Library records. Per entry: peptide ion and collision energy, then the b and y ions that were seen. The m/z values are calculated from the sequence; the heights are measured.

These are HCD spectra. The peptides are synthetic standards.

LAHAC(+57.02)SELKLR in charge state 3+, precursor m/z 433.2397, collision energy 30
    m/z = 557.295; h = 100; annotation = y9 2+
    m/z = 416.298; h = 81; annotation = y3
    m/z = 488.766; h = 79; annotation = y8 2+
    m/z = 288.203; h = 55; annotation = y2
    m/z = 529.382; h = 54; annotation = y4
    m/z = 265.195; h = 47; annotation = y4 2+
    m/z = 976.524; h = 42; annotation = y8
    m/z = 745.457; h = 42; annotation = y6
    m/z = 592.814; h = 38; annotation = y10 2+
    m/z = 905.487; h = 36; annotation = y7
    m/z = 453.247; h = 35; annotation = y7 2+
    m/z = 175.119; h = 29; annotation = y1
    m/z = 322.187; h = 26; annotation = b3
    m/z = 658.425; h = 18; annotation = y5
    m/z = 769.330; h = 15; annotation = b7
    m/z = 185.128; h = 12; annotation = b2
    m/z = 393.224; h = 7; annotation = b4
    m/z = 373.232; h = 7; annotation = y6 2+
    m/z = 640.287; h = 6; annotation = b6
    m/z = 208.653; h = 6; annotation = y3 2+
    m/z = 553.255; h = 6; annotation = b5
    m/z = 882.414; h = 2; annotation = b8
    m/z = 320.647; h = 2; annotation = b6 2+
    m/z = 385.169; h = 1; annotation = b7 2+

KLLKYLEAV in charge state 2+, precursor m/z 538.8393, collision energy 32
    m/z = 189.123; h = 100; annotation = y2
    m/z = 118.086; h = 87; annotation = y1
    m/z = 835.492; h = 74; annotation = y7
    m/z = 888.555; h = 67; annotation = b7
    m/z = 959.592; h = 52; annotation = b8
    m/z = 355.270; h = 42; annotation = b3
    m/z = 480.300; h = 38; annotation = b8 2+
    m/z = 242.186; h = 37; annotation = b2
    m/z = 948.576; h = 36; annotation = y8
    m/z = 722.408; h = 32; annotation = y6
    m/z = 759.513; h = 27; annotation = b6
    m/z = 483.365; h = 24; annotation = b4
    m/z = 646.429; h = 18; annotation = b5
    m/z = 444.781; h = 12; annotation = b7 2+
    m/z = 318.166; h = 9; annotation = y3
    m/z = 594.313; h = 7; annotation = y5

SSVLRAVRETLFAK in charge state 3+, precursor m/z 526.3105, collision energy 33
    m/z = 715.909; h = 100; annotation = b13 2+
    m/z = 680.391; h = 99; annotation = b12 2+
    m/z = 147.113; h = 53; annotation = y1
    m/z = 606.857; h = 52; annotation = b11 2+
    m/z = 218.150; h = 22; annotation = y2
    m/z = 550.315; h = 14; annotation = b10 2+
    m/z = 365.218; h = 5; annotation = y3
    m/z = 175.071; h = 5; annotation = b2
    m/z = 435.269; h = 4; annotation = b8 2+
    m/z = 499.791; h = 3; annotation = b9 2+
    m/z = 274.140; h = 3; annotation = b3
    m/z = 745.446; h = 3; annotation = y13 2+
    m/z = 517.803; h = 3; annotation = y9 2+
    m/z = 708.393; h = 2; annotation = y6
    m/z = 579.350; h = 2; annotation = y5
    m/z = 652.396; h = 2; annotation = y11 2+
    m/z = 543.325; h = 2; annotation = b5
    m/z = 713.430; h = 1; annotation = b7
    m/z = 183.113; h = 1; annotation = y3 2+
    m/z = 614.362; h = 1; annotation = b6
    m/z = 478.302; h = 1; annotation = y4
    m/z = 387.224; h = 1; annotation = b4
    m/z = 482.285; h = 1; annotation = y8 2+
    m/z = 1212.706; h = 1; annotation = b11

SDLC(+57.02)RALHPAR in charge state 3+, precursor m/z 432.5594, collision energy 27
    m/z = 343.209; h = 100; annotation = y3
    m/z = 547.306; h = 55; annotation = y9 2+
    m/z = 816.403; h = 35; annotation = b7
    m/z = 490.764; h = 30; annotation = y8 2+
    m/z = 604.819; h = 26; annotation = y10 2+
    m/z = 477.235; h = 22; annotation = b8 2+
    m/z = 480.268; h = 19; annotation = y4
    m/z = 240.638; h = 15; annotation = y4 2+
    m/z = 175.119; h = 13; annotation = y1
    m/z = 703.319; h = 12; annotation = b6
    m/z = 172.108; h = 12; annotation = y3 2+
    m/z = 203.066; h = 10; annotation = b2
    m/z = 410.749; h = 5; annotation = y7 2+
    m/z = 352.163; h = 4; annotation = b6 2+
    m/z = 953.462; h = 4; annotation = b8
    m/z = 246.156; h = 3; annotation = y2
    m/z = 632.282; h = 3; annotation = b5
    m/z = 593.352; h = 2; annotation = y5
    m/z = 316.645; h = 1; annotation = b5 2+
    m/z = 316.150; h = 1; annotation = b3
    m/z = 664.389; h = 1; annotation = y6
    m/z = 408.705; h = 1; annotation = b7 2+
    m/z = 332.698; h = 1; annotation = y6 2+
    m/z = 525.761; h = 1; annotation = b9 2+
    m/z = 561.280; h = 1; annotation = b10 2+
    m/z = 476.181; h = 1; annotation = b4
    m/z = 297.180; h = 1; annotation = y5 2+

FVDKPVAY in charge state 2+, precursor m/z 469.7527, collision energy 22
    m/z = 692.361; h = 100; annotation = y6
    m/z = 182.081; h = 52; annotation = y1
    m/z = 757.424; h = 46; annotation = b7
    m/z = 247.144; h = 28; annotation = b2
    m/z = 686.387; h = 16; annotation = b6
    m/z = 791.430; h = 16; annotation = y7
    m/z = 253.118; h = 15; annotation = y2
    m/z = 449.239; h = 10; annotation = y4
    m/z = 379.216; h = 7; annotation = b7 2+
    m/z = 577.334; h = 4; annotation = y5
    m/z = 362.171; h = 2; annotation = b3
    m/z = 352.187; h = 2; annotation = y3
    m/z = 490.266; h = 1; annotation = b4

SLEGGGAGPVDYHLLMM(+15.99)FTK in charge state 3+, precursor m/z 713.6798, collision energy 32
    m/z = 201.123; h = 100; annotation = b2
    m/z = 784.386; h = 55; annotation = y13 2+
    m/z = 905.437; h = 35; annotation = y17 2+
    m/z = 755.875; h = 30; annotation = y12 2+
    m/z = 248.160; h = 21; annotation = y2
    m/z = 899.473; h = 20; annotation = y7
    m/z = 786.389; h = 19; annotation = y6
    m/z = 969.958; h = 19; annotation = y18 2+
    m/z = 1036.532; h = 18; annotation = y8
    m/z = 147.113; h = 15; annotation = y1
    m/z = 1199.595; h = 15; annotation = y9
    m/z = 819.905; h = 15; annotation = y14 2+
    m/z = 673.305; h = 15; annotation = y5
    m/z = 848.415; h = 14; annotation = y15 2+
    m/z = 395.229; h = 14; annotation = y3
    m/z = 1314.622; h = 13; annotation = y10
    m/z = 330.166; h = 12; annotation = b3
    m/z = 600.301; h = 12; annotation = y9 2+
    m/z = 542.264; h = 10; annotation = y4
    m/z = 657.815; h = 9; annotation = y10 2+
    m/z = 876.926; h = 7; annotation = y16 2+
    m/z = 1510.743; h = 6; annotation = y12
    m/z = 518.770; h = 5; annotation = y8 2+
    m/z = 707.349; h = 4; annotation = y11 2+

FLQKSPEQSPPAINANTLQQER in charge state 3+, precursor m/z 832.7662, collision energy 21
    m/z = 726.384; h = 100; annotation = y13 2+
    m/z = 1045.531; h = 38; annotation = b9
    m/z = 1073.533; h = 30; annotation = y9
    m/z = 769.900; h = 23; annotation = y14 2+
    m/z = 888.453; h = 21; annotation = y7
    m/z = 655.841; h = 19; annotation = b12 2+
    m/z = 804.923; h = 17; annotation = b15 2+
    m/z = 959.490; h = 16; annotation = y8
    m/z = 712.383; h = 13; annotation = b13 2+
    m/z = 769.404; h = 11; annotation = b14 2+
    m/z = 1354.707; h = 11; annotation = y12
    m/z = 560.279; h = 10; annotation = y4
    m/z = 774.410; h = 9; annotation = y6
    m/z = 673.363; h = 9; annotation = y5
    m/z = 1186.617; h = 8; annotation = y10
    m/z = 1118.569; h = 8; annotation = y20 2+
    m/z = 523.269; h = 7; annotation = b9 2+
    m/z = 958.499; h = 7; annotation = b8
    m/z = 604.345; h = 6; annotation = b5
    m/z = 175.119; h = 6; annotation = y1
    m/z = 946.977; h = 6; annotation = y17 2+
    m/z = 861.944; h = 5; annotation = b16 2+
    m/z = 571.796; h = 5; annotation = b10 2+
    m/z = 304.162; h = 5; annotation = y2
    m/z = 537.270; h = 5; annotation = y9 2+
    m/z = 990.493; h = 4; annotation = y18 2+
    m/z = 261.160; h = 4; annotation = b2
    m/z = 1054.540; h = 4; annotation = y19 2+
    m/z = 432.220; h = 4; annotation = y3
    m/z = 912.468; h = 4; annotation = b17 2+

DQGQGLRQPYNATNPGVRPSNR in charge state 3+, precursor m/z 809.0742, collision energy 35
    m/z = 175.119; h = 100; annotation = y1
    m/z = 473.247; h = 90; annotation = y4
    m/z = 441.749; h = 81; annotation = y8 2+
    m/z = 244.093; h = 77; annotation = b2
    m/z = 771.892; h = 75; annotation = y14 2+
    m/z = 301.114; h = 29; annotation = b3
    m/z = 835.922; h = 24; annotation = y15 2+
    m/z = 755.379; h = 23; annotation = b7
    m/z = 883.438; h = 19; annotation = b8
    m/z = 498.770; h = 18; annotation = y9 2+
    m/z = 393.222; h = 17; annotation = y7 2+
    m/z = 549.294; h = 17; annotation = y10 2+
    m/z = 584.813; h = 16; annotation = y11 2+
    m/z = 490.749; h = 13; annotation = b9 2+
    m/z = 641.834; h = 12; annotation = y12 2+
    m/z = 664.821; h = 10; annotation = b12 2+
    m/z = 723.366; h = 9; annotation = y13 2+
    m/z = 486.194; h = 9; annotation = b5
    m/z = 429.173; h = 9; annotation = b4
    m/z = 1126.052; h = 9; annotation = b21 2+
    m/z = 882.490; h = 8; annotation = y8
    m/z = 315.178; h = 8; annotation = y5 2+
    m/z = 976.988; h = 7; annotation = b18 2+
    m/z = 629.302; h = 6; annotation = b11 2+
    m/z = 289.162; h = 6; annotation = y2
    m/z = 1069.030; h = 6; annotation = b20 2+
    m/z = 572.281; h = 5; annotation = b10 2+
    m/z = 364.712; h = 5; annotation = y6 2+
    m/z = 599.278; h = 5; annotation = b6
    m/z = 715.345; h = 4; annotation = b13 2+
    m/z = 1143.554; h = 4; annotation = b10
    m/z = 996.533; h = 3; annotation = y9
    m/z = 785.438; h = 3; annotation = y7
    m/z = 237.127; h = 2; annotation = y4 2+
    m/z = 1091.565; h = 2; annotation = y20 2+
    m/z = 378.193; h = 2; annotation = b7 2+
    m/z = 1168.618; h = 2; annotation = y11